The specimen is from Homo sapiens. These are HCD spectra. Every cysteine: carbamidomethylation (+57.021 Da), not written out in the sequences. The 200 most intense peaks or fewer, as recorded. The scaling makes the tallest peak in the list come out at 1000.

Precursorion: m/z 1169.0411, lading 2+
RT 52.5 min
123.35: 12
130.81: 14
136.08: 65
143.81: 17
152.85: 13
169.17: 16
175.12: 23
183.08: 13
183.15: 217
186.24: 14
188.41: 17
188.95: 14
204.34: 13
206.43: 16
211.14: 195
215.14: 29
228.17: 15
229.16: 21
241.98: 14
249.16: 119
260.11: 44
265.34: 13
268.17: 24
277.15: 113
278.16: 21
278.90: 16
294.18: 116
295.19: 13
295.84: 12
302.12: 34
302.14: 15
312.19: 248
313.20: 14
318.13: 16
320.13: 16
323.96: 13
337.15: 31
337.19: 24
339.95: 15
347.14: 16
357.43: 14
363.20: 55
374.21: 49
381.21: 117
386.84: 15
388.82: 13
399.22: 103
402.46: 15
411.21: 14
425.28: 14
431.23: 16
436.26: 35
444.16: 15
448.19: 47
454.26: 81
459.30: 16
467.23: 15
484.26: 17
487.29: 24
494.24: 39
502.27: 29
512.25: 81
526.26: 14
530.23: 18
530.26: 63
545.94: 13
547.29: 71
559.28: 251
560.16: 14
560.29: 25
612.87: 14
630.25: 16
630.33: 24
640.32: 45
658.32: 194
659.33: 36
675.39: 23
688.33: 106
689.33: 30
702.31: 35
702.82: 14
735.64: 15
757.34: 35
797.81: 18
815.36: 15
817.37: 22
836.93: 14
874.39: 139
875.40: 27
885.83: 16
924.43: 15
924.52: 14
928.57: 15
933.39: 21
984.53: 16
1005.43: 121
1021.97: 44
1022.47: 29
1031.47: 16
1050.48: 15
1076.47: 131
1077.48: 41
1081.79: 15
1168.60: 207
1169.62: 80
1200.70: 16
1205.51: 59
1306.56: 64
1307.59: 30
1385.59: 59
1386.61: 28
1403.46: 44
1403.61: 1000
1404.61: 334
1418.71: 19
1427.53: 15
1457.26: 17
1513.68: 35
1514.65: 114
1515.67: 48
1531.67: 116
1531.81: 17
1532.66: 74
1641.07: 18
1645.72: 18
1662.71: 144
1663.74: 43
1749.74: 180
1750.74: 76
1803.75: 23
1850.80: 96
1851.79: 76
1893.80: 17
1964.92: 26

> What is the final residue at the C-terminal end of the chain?
Glutamate, E.

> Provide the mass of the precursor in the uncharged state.
2336.068 Da = 2 × (m/z − 1.00728).

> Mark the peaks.
559.28: y5; 688.33: y6 +E; 817.37: y7 +E; 874.39: y8 +G; 1005.43: y9 +M; 1076.47: y10 +A; 1205.51: y11 +E; 1306.56: y12 +T; 1403.61: y13 +P; 702.31: y13^2+; 1531.67: y14 +Q; 1662.71: y15 +M; 1749.74: y16 +S; 1850.80: y17 +T; 277.15: b2 +YL; 374.21: b3 +P; 487.29: b4 +L; 530.23: y10-17^2+; 1385.59: y13-18; 1514.65: y14-17; 757.34: y14-18^2+; 249.16: a2; 459.30: a4; 183.15: internal LP-28; 211.14: internal LP; 215.14: internal LT; 260.11: internal MQ; 294.18: internal PLT-18; 302.12: internal TSM-18; 302.14: internal TEA; 312.19: internal PLT; 320.13: internal TSM; 347.14: internal SMQ; 399.22: internal PLTS; 425.28: internal LPLT; 448.19: internal TSMQ; 530.26: internal PLTSM; 658.32: internal PLTSMQ; 136.08: immonium Y; 278.16: b2 isotope; 295.19: internal PLT-18 isotope; 313.20: internal PLT isotope; 560.29: y5 isotope; 659.33: internal PLTSMQ isotope; 689.33: y6 isotope; 702.82: y13^2+ isotope; 875.40: y8 isotope; 1386.61: y13-18 isotope; 1404.61: y13 isotope; 1532.66: y14 isotope; 1750.74: y16 isotope; 1851.79: y17 isotope

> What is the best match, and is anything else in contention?
YLPLTSMQPTEAMGEEPSRAE
How sure: very high, 99%
Other candidates: none found

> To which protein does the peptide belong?
Intercellular adhesion molecule 3 (ICAM3, P32942), residues 527 to 547.